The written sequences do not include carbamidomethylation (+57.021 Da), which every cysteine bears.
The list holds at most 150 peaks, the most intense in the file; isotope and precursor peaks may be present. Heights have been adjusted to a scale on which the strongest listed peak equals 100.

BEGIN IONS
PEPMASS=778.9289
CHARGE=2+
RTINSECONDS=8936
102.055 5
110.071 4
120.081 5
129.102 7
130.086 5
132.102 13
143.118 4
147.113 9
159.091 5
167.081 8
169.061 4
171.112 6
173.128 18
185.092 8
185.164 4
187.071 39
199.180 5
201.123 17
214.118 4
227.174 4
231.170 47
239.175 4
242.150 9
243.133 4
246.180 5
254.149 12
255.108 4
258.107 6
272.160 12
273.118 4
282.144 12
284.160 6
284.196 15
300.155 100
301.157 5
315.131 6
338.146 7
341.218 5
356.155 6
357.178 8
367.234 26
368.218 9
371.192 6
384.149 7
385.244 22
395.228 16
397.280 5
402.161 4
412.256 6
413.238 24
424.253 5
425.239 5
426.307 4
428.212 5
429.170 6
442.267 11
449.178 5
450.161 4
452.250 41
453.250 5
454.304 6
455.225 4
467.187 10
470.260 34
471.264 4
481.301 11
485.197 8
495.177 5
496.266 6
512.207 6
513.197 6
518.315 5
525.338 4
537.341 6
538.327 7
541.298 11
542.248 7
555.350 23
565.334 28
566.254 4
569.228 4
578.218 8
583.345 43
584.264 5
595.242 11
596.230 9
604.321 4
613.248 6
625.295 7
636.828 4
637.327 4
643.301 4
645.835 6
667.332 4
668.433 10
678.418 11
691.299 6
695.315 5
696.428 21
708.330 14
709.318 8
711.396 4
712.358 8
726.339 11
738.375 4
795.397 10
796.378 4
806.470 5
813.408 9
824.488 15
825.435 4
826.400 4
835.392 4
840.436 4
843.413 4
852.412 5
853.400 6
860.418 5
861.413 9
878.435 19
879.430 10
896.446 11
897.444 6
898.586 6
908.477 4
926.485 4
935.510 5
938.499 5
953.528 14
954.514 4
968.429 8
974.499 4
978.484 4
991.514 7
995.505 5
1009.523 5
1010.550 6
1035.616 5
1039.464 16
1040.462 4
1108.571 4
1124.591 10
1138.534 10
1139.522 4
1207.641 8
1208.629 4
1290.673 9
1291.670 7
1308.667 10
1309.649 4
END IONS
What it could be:
1) EGLIGLLQEGNTTVL (very high, 99%)
Molecular formula: C68H117N17O24; Calculated monoisotopic mass: 1555.8457 Da; Matched intensity: 53%; Backbone bonds with an ion: 12 of 14; Taxon: Homo sapiens
Assignments:
- 102.055: a1
- 132.102: y1
- 143.118: int GL-CO
- 169.061: b2-H2O
- 171.112: int GL
- 173.128: int TV-CO
- 187.071: b2
- 199.180: int LI-CO
- 201.123: int TV
- 227.174: int LI
- 231.170: y2
- 242.150: int LQ
- 255.108: int GNT-H2O
- 258.107: int QE
- 272.160: a3
- 273.118: int GNT
- 282.144: b3-H2O
- 284.196: int GLI
- 300.155: b3
- 301.157: b3 isotope
- 315.131: int QEG
- 341.218: int GLIG
- 371.192: int LQE
- 385.244: a4
- 395.228: b4-H2O
- 397.280: int LIGL
- 402.161: int EGNT
- 412.256: int GLLQ
- 413.238: b4
- 428.212: int LQEG
- 429.170: int QEGN
- 442.267: a5
- 452.250: b5-H2O
- 453.250: b5-H2O isotope
- 470.260: b5
- 471.264: b5 isotope
- 555.350: a6
- 565.334: b6-H2O
- 583.345: b6
- 668.433: a7
- 678.418: b7-H2O
- 696.428: b7
- 806.470: b8-H2O
- 824.488: b8
- 843.413: y8-H2O
- 935.510: b9-H2O
- 953.528: b9
- 1010.550: b10
- 1124.591: b11
- 1308.667: b13-H2O
- 1309.649: b13-NH3

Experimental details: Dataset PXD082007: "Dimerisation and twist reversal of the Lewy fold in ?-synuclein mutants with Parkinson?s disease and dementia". The origin of the sample is Homo sapiens. The sample: material: brain; extract: sarkosyl-insoluble fraction; method: label-free LC-MS/MS, Q Exactive Plus. Proteolysis was carried out with trypsin. The method of fragmentation was HCD.